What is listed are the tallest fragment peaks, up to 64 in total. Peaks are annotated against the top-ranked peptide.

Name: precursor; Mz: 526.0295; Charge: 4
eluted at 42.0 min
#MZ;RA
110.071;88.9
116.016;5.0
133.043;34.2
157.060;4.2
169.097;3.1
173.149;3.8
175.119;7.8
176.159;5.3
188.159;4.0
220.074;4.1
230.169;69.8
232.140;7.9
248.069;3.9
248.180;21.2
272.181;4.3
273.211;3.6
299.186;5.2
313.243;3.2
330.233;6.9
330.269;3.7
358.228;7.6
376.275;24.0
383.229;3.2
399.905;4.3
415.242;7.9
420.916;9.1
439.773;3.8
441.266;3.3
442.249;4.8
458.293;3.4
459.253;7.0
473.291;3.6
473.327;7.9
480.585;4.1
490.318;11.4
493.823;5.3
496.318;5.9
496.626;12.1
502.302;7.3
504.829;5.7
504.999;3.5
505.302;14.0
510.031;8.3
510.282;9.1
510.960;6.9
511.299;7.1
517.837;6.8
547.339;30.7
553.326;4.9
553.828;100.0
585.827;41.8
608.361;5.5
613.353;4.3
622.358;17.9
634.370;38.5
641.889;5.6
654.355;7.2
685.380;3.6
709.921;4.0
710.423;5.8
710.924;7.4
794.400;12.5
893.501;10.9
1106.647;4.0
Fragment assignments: 376.275: y(1) +K[TMT6plex], 490.318: y(2) +N, 547.339: y(3) +G, 634.370: y(4) +S, 794.400: y(5) +C[Carbamidomethyl], 358.228: b(1) +[TMT6plex]-Q, 585.827: b(8)++, 654.355: b(9)++ +H, 473.291: y(2)-NH3, 441.266: b(2)-CH4SO, 1106.647: b(8)-CH4SO, 330.233: a(1), 510.031: prec-CH4SO++++, 110.071: immonium H, 133.043: immonium C(cam), 230.169: whole tag, 510.282: prec-CH4SO++++ isotope
Peptide matches:
1. [TMT6plex]-QM[Oxidation]RPAILDHC[Carbamidomethyl]SGNK[TMT6plex]: confident
PTMs: a TMT 6/10/11-plex tag on the N-terminus, oxidation on M2, carbamidomethylation on C10 and a TMT 6/10/11-plex tag on K14
Chemical formula: C82[13C]8H151N25[15N]2O26S2
Theoretical neutral mass: 2100.0974 Da
Measured neutral mass: 2100.089 Da
Residues whose order the peaks leave open: M2-D8

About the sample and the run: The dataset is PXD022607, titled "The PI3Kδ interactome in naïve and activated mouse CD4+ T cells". Sample: Mus musculus. Experimental condition: material: CD4+ T cell blasts; extract: streptavidin affinity purification; mixed: p110δ-AviTag vs control pull-down, unstimulated vs TCR-stimulated. Proteolytic enzyme: trypsin. Fragmentation was carried out by HCD, with Q Exactive Plus as the instrument.